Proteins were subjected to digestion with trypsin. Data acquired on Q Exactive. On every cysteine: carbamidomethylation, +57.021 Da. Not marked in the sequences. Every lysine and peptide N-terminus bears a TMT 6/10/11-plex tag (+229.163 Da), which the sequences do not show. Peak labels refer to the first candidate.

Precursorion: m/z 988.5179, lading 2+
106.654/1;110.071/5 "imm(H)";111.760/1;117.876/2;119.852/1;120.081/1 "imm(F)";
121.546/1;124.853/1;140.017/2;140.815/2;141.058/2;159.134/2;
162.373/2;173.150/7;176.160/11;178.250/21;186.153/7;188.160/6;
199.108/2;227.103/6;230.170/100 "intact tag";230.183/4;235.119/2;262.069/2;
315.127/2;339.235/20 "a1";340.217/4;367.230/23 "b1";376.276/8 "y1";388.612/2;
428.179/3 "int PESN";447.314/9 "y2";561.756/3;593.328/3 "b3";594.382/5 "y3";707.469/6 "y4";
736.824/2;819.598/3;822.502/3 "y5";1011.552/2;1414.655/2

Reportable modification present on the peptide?
No, nothing to report.

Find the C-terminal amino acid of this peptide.
K, lysine.

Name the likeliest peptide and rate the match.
{"HPESNTAGMDIFAK": "99%"}

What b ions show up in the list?
b1 and b3.

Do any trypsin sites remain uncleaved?
It has none.

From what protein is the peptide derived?
Chloride intracellular channel protein 4 (CLIC4, Q9Y696), residues 111 to 124.